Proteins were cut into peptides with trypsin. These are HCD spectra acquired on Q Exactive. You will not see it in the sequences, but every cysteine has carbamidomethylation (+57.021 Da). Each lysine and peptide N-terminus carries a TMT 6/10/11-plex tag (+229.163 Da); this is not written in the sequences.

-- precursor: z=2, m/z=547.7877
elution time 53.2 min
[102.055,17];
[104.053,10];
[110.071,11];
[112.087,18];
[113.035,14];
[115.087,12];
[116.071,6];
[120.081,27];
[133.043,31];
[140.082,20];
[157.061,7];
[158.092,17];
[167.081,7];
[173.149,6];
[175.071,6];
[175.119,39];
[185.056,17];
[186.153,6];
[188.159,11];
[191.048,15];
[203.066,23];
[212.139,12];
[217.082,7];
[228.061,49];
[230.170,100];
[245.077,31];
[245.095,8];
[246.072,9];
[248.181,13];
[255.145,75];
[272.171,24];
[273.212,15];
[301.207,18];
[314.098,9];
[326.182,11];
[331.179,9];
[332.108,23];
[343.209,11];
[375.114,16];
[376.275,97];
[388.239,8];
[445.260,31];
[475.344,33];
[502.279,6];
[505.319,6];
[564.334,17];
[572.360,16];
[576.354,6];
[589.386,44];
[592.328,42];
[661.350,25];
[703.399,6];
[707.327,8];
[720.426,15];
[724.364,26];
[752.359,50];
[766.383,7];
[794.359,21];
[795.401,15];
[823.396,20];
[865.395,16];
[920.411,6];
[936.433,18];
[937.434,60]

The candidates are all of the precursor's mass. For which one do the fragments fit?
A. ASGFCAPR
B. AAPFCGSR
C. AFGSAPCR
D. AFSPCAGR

Pick A, ASGFCAPR. Totals of matched b and y ions: 11 for A, 3 for B, 4 for C and 3 for D.

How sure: 0.90
Ion assignments:
112.087,imm. R-NH3
120.081,imm. F
133.043,imm. C(cam)
158.092,y1-NH3
175.119,y1
230.170,whole tag
255.145,y2-NH3
272.171,y2
273.212,a1
301.207,b1
326.182,y3-NH3
343.209,y3
388.239,b2
445.260,b3
564.334,a4
592.328,b4
707.327,y6
724.364,a5
752.359,b5
794.359,y7
795.401,a6
823.396,b6